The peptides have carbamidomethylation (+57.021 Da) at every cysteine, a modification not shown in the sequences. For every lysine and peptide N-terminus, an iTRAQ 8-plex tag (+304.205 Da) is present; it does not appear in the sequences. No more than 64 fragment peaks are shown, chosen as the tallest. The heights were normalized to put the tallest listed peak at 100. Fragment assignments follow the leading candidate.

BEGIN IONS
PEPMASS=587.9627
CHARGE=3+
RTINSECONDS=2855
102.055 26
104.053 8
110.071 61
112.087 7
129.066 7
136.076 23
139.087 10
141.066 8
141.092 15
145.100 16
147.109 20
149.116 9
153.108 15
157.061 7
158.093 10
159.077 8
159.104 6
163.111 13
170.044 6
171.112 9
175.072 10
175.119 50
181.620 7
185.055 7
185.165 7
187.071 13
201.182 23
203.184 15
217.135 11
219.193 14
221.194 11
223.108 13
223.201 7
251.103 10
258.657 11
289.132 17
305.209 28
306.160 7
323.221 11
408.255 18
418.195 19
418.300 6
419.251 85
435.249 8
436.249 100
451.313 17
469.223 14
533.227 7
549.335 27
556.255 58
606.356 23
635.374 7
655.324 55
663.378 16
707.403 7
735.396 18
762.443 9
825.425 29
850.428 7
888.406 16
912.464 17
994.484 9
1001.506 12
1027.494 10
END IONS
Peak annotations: 175.119: y1 | 306.160: y2 | 469.223: y3 | 556.255: y4 | 655.324: y5 | 825.425: y7 | 912.464: y8 | 1027.494: y9 | 436.249: b1 | 549.335: b2 | 606.356: b3 | 735.396: b4 | 850.428: b5 | 994.484: b7 | 158.093: y1-NH3 | 289.132: y2-NH3 | 408.255: a1 | 707.403: a4 | 159.077: internal GE-CO | 171.112: internal IG | 187.071: internal GE | 223.108: internal SY-CO | 251.103: internal SY | 102.055: Imm-E | 104.053: Imm-M | 112.087: Imm-R-NH3 | 136.076: Imm-Y
Peptide: MIGEN[Deamidated]SGLVSYMR [very strong]
Modified residues: deamidation on N5 | Molecular formula: C68[13C]7H124N19[15N]O24S2 | Calculated mass: 1760.8744 Da | Mass error: -4.6 ppm | Bond coverage: 12 of 12 | Species: Capra hircus | Residues the ladder does not order: none

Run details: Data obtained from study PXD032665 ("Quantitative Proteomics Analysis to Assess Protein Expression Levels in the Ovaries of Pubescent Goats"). Species sampled: Capra hircus. Experimental condition: strain: Anhui white goat; material: ovary; itraq mix: prepubertal and pubertal ovaries. Digestion of the proteins employed trypsin. These spectra were measured on Q Exactive HF.